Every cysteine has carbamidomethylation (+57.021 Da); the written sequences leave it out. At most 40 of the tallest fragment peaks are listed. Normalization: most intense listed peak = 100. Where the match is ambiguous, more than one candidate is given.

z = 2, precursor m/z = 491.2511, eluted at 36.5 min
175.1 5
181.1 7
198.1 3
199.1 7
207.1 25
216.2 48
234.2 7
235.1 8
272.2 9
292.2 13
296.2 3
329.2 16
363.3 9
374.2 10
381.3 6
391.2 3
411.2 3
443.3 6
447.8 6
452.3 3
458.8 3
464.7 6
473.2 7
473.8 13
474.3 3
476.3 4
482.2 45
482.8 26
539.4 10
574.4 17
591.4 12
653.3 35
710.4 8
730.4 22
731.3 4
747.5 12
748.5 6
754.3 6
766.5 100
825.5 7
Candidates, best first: {"SQLNSAFSK": "99%"}
Modifications: none | Explained intensity: 60% | Order not fixed by the main ion series: S8-K9
Annotation: 234.2: y2+ | 381.3: y3+ | 452.3: y4+ | 539.4: y5+ | 653.3: y6+ | 766.5: y7+ | 447.8: y8++ | 216.2: b2+ | 329.2: b3+ | 443.3: b4+ | 363.3: y3-H2O+ | 198.1: b2-H2O+ | 199.1: b2-NH3+ | 730.4: b7-H2O+ | 482.2: prec-H2O++ | 731.3: b7-H2O+ 13C

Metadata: Species: Prymnesium parvum. Experimental condition: strain: 12B1; material: lyophilized cell pellet; extract: tryptic peptides (urea/SDS lysate). The peptides result from digestion with trypsin. MS2 spectra: CID, acquired on Orbitrap Fusion. Expect fragment mass errors of up to 0.5 m/z.